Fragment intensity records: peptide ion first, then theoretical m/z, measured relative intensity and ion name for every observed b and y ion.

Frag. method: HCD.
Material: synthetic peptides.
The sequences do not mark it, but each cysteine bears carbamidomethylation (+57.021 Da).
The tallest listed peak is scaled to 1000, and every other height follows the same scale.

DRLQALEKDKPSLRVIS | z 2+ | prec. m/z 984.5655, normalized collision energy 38
<pre>
(272.135 160) b2
(385.219 90) b3
(474.303 52) y4
(513.278 49) b4
(584.315 38) b5
(587.388 44) y5
(599.333 46) b10 2+
(647.859 20) b11 2+
(674.420 26) y6
(691.375 37) b12 2+
(697.399 56) b6
(728.430 28) y13 2+
(747.917 68) b13 2+
(771.472 210) y7
(825.968 211) b14 2+
(826.442 213) b7
(849.001 27) y15 2+
(875.502 101) b15 2+
(899.567 1000) y8
(927.052 299) y16 2+
(932.044 105) b16 2+
(954.537 246) b8
(1014.594 62) y9
(1069.564 672) b9
(1142.689 111) y10
(1197.659 86) b10
(1271.732 67) y11
(1384.816 23) y12
(1455.853 30) y13
</pre>

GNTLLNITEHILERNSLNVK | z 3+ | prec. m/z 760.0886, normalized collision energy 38
<pre>
(147.113 535) y1
(172.072 614) b2
(246.181 92) y2
(273.119 1000) b3
(360.224 323) y3
(661.881 305) y11 2+
(726.402 116) y12 2+
(776.926 421) y13 2+
(830.484 104) y7
(833.468 215) y14 2+
(890.489 319) y15 2+
(947.031 235) y16 2+
(959.527 249) y8
(1072.611 443) y9
(1185.695 342) y10
(1322.754 257) y11
(1451.797 75) y12
</pre>

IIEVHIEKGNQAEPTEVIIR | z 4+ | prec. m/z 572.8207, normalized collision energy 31
<pre>
(175.119 228) y1
(201.147 43) y3 2+
(227.175 302) b2
(250.681 39) y4 2+
(288.203 331) y2
(356.218 147) b3
(401.287 644) y3
(414.253 443) y7 2+
(444.914 12) b12 3+
(455.286 36) b4
(487.928 23) b13 3+
(500.355 685) y4
(567.319 28) b10 2+
(592.345 154) b5
(611.999 45) y16 3+
(629.398 595) y5
(688.036 27) y18 3+
(705.429 85) b6
(725.730 53) y19 3+
(730.446 312) y6
(731.388 208) b13 2+
(779.915 34) b14 2+
(792.423 12) y14 2+
(827.499 1000) y7
(830.439 63) b15 2+
(834.472 86) b7
(848.965 27) y15 2+
(894.960 48) b16 2+
(917.495 27) y16 2+
(944.494 12) b17 2+
(956.541 95) y8
(1027.578 34) y9
(1133.631 10) b10
(1461.770 24) b13
</pre>

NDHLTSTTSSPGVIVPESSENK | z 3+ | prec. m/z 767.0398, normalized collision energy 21
<pre>
(147.113 30) y1
(261.156 16) y2
(367.136 12) b3
(395.682 219) y7 2+
(445.217 92) y8 2+
(477.230 24) y4
(480.220 23) b4
(522.733 19) b10 2+
(551.293 11) y10 2+
(564.262 18) y5
(571.260 15) b11 2+
(581.268 32) b5
(599.770 124) b12 2+
(628.330 470) y12 2+
(649.305 409) b13 2+
(668.300 41) b6
(671.846 48) y13 2+
(693.305 29) y6
(705.847 442) b14 2+
(715.362 33) y14 2+
(755.381 406) b15 2+
(765.886 16) y15 2+
(769.348 15) b7
(790.358 1000) y7
(870.395 30) b8
(889.426 342) y8
(910.450 17) y18 2+
(957.427 44) b9
(1002.510 275) y9
(1044.459 178) b10
(1101.579 21) y10
(1158.600 46) y11
(1198.533 55) b12
(1255.653 104) y12
(1297.602 77) b13
(1410.686 32) b14
(1509.754 36) b15
</pre>

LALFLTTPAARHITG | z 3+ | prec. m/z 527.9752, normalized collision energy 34
<pre>
(177.087 96) y2
(185.128 722) b2
(290.171 13) y3
(298.213 172) b3
(363.206 23) y7 2+
(411.733 618) y8 2+
(427.230 56) y4
(445.281 28) b4
(462.257 162) y9 2+
(512.780 73) y10 2+
(569.322 114) y11 2+
(583.331 41) y5
(642.857 81) y12 2+
(646.877 5) b12 2+
(654.368 75) y6
(699.399 22) y13 2+
(703.419 13) b13 2+
(725.405 96) y7
(734.917 17) y14 2+
(822.458 1000) y8
(923.506 207) y9
(1024.553 320) y10
(1137.637 92) y11
(1284.706 12) y12
</pre>

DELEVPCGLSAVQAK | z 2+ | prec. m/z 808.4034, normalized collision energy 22
<pre>
(147.113 7) y1
(218.150 14) y2
(245.077 65) b2
(346.208 20) y3
(358.161 78) b3
(445.277 8) y4
(487.203 335) b4
(515.771 110) y10 2+
(516.314 3) y5
(565.305 57) y11 2+
(586.272 248) b5
(603.346 22) y6
(629.827 8) y12 2+
(683.325 6) b6
(686.369 29) y13 2+
(716.430 4) y7
(773.452 16) y8
(933.482 13) y9
(1013.461 15) b9
(1030.535 1000) y10
(1100.493 5) b10
(1129.603 111) y11
(1258.646 37) y12
(1270.598 13) b12
(1398.657 6) b13
(1469.694 3) b14
</pre>

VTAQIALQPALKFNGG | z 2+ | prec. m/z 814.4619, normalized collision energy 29
<pre>
(133.061 20) y2
(201.123 213) b2
(272.160 45) b3
(400.219 319) b4
(513.303 162) b5
(522.267 224) y5
(584.340 218) b6
(635.351 102) y6
(697.424 92) b7
(706.388 48) y7
(803.441 1000) y8
(825.483 133) b8
(931.500 70) y9
(1044.584 217) y10
(1115.621 331) y11
(1228.705 145) y12
(1381.820 38) b13
</pre>

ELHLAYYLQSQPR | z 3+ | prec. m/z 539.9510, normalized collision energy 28
<pre>
(175.119 281) y1
(243.134 56) b2
(244.135 44) y4 2+
(272.172 253) y2
(308.164 45) y5 2+
(364.192 24) b6 2+
(364.706 55) y6 2+
(380.193 61) b3
(400.230 140) y3
(445.724 114) b7 2+
(487.262 980) y4
(493.277 74) b4
(502.266 105) b8 2+
(564.314 203) b5
(615.321 1000) y5
(688.359 33) y11 2+
(727.377 386) b6
(728.405 267) y6
(890.441 630) b7
(1003.525 107) b8
</pre>

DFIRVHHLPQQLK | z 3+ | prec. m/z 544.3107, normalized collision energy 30
<pre>
(147.113 293) y1
(260.197 81) y2
(307.187 86) y5 2+
(388.255 68) y3
(432.259 226) y7 2+
(453.241 698) b7 2+
(500.788 60) y8 2+
(509.783 315) b8 2+
(532.288 89) b4
(613.367 1000) y5
(622.338 127) b10 2+
(631.356 136) b5
(684.915 128) y11 2+
(686.368 260) b11 2+
(726.451 212) y6
(768.415 765) b6
(905.474 108) b7
(1018.558 134) b8
</pre>

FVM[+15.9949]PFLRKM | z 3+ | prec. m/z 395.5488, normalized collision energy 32
<pre>
(150.058 54) y1
(247.144 88) b2
(278.153 33) y2
(347.707 38) y5 2+
(394.180 54) b3
(396.233 425) y6 2+
(434.254 94) y3
(469.751 137) y7 2+
(519.285 10) y8 2+
(547.338 320) y4
(694.407 355) y5
(791.460 1000) y6
</pre>